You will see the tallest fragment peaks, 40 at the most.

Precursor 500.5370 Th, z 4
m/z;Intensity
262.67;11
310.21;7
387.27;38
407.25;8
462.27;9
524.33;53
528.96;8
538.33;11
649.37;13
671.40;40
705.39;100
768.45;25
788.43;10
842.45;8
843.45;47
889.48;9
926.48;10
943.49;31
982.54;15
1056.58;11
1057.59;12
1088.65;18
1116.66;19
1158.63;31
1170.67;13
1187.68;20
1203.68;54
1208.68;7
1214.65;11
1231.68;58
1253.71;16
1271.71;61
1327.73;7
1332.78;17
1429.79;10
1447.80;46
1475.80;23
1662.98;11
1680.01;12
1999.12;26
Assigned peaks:
262.67: y4^2
387.27: y3
407.25: internal HIR
524.33: y4
671.40: y5
768.45: y6
1203.68: a10
1214.65: b10-NH3
1231.68: b10
1447.80: a12
1475.80: b12
1662.98: y13-NH3
1680.01: y13
1999.12: prec
Top candidate: DGFHIRVRLHPFHVIR - fairly high, 90%
Precursor mass error: +0.6 ppm
Explained intensity: 45%
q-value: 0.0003
Measured neutral mass: 1998.119 Da

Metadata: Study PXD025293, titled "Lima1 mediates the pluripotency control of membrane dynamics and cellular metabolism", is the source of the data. In terms of species, the sample is from Mus musculus. Sample details: treatment: proximity-dependent biotinylation of Lima1 interactors; extract: anti-biotin antibody enrichment of biotinylated peptides. Proteins were cut into peptides with trypsin. Data acquired on timsTOF Pro. These are deconvoluted peaks, so an ion of higher charge, the precursor included, can appear at its 1+ m/z.